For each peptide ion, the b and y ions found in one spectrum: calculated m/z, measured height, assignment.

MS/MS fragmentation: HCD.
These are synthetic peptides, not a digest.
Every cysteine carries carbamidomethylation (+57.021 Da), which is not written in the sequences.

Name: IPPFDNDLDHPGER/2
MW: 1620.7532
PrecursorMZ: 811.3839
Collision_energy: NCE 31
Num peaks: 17
175.119 5 y1
211.144 8 b2
458.236 14 y4
526.741 1 y9^2+
584.255 2 y10^2+
595.295 38 y5
657.789 5 y11^2+
706.315 23 y12^2+
710.322 3 y6
754.842 100 y13^2+
799.362 1 b7
823.406 7 y7
938.433 2 y8
1052.476 8 y9
1167.503 6 y10
1314.571 5 y11
1411.624 36 y12

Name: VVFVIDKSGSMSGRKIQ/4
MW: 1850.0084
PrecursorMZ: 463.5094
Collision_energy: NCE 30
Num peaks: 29
147.076 30 y1
199.144 24 b2
260.160 4 y2
301.193 2 y5^2+
344.709 1 y6^2+
346.213 6 b3
388.255 2 y3
393.549 4 y11^3+
410.229 2 y7^2+
431.891 7 y12^3+
453.745 3 y8^2+
469.586 28 y13^3+
482.256 7 y9^2+
502.608 30 y14^3+
516.790 4 b10^2+
525.772 23 y10^2+
551.631 65 y15^3+
584.654 11 y16^3+
589.819 36 y11^2+
601.378 4 y5
647.333 61 y12^2+
688.410 9 y6
703.875 100 y13^2+
753.409 27 y14^2+
819.451 4 y7
826.943 6 y15^2+
906.483 2 y8
963.504 6 y9
1050.536 10 y10

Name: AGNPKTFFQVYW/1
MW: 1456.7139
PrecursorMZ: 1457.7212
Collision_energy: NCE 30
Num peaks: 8
243.109 66 b3
340.162 28 b4
468.257 43 b5
569.304 100 b6
716.373 56 b7
863.441 55 b8
991.500 36 b9
1090.568 37 b10

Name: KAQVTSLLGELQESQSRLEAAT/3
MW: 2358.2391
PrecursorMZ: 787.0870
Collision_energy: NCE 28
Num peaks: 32
120.066 47 y1
191.103 31 y2
200.139 4 b2
262.140 9 y3
328.198 7 b3
391.182 8 y4
421.261 7 b8^2+
427.266 16 b4
449.771 8 b9^2+
514.293 28 b10^2+
528.314 8 b5
570.835 17 b11^2+
615.346 9 b6
634.864 9 b12^2+
660.367 11 y6
699.385 20 b13^2+
728.430 41 b7
747.400 24 y7
841.514 45 b8
875.458 12 y8
898.536 19 b9
928.497 49 b17^2+
962.490 32 y9
985.039 33 b18^2+
1027.578 76 b10
1049.561 100 b19^2+
1085.079 83 b20^2+
1091.533 25 y10
1120.598 31 b21^2+
1140.662 29 b11
1219.591 13 y11
1268.721 7 b12